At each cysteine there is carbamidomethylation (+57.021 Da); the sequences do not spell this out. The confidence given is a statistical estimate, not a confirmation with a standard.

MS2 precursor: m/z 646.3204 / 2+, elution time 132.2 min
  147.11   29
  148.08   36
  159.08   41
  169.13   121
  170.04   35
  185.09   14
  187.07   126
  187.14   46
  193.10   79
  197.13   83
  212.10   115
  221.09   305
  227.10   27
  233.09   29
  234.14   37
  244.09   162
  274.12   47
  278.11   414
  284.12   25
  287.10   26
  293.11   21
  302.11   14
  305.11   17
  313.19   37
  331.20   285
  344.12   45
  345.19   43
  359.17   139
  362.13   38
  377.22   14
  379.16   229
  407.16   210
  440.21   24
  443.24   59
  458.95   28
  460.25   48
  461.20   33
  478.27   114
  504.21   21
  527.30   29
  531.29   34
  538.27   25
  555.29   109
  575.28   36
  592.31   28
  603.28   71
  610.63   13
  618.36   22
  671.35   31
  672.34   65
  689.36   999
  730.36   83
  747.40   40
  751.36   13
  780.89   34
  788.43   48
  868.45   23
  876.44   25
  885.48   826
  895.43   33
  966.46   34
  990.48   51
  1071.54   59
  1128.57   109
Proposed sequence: YGGQ[+0.9840]PVPNFPSK [almost certain]
Molecular formula: C60H86N14O18 | Monoisotopic mass: 1290.6245 Da | Mass error: +1.4 ppm | Intensity explained: 85% | Species: Homo sapiens | Measured neutral mass: 1290.626 Da | Residues whose order the peaks leave open: none
Assigned peaks:
y1	147.11
y2	234.14
y3	331.20
y4	478.27
y5	592.31
y6	689.36
y6 2+	345.19
y7	788.43
y8	885.48
y8 2+	443.24
y10	1071.54
y11	1128.57
b2	221.09
b3	278.11
b4	407.16
b5	504.21
b6	603.28
y3-H2O	313.19
y4-H2O	460.25
y5-NH3	575.28
y6-H2O	671.35
y6-NH3	672.34
y8-NH3	868.45
a2	193.10
a4	379.16
int. GQ[+0.9840]-CO	159.08
int. PV-CO	169.13
int. PS	185.09
int. GQ[+0.9840]	187.07
int. PV	197.13
int. PN	212.10
int. Q[+0.9840]P	227.10
int. GGQ[+0.9840]	244.09
int. GQ[+0.9840]P	284.12
int. PNF	359.17
int. PVPNF	555.29

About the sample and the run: The origin of the sample is Homo sapiens. Sample conditions: strain: U2OS; material: whole cell lysate; method: SILAC (light vs heavy arginine), Q Exactive Top10 DDA. Digest: trypsin. Spectra were acquired by HCD fragmentation.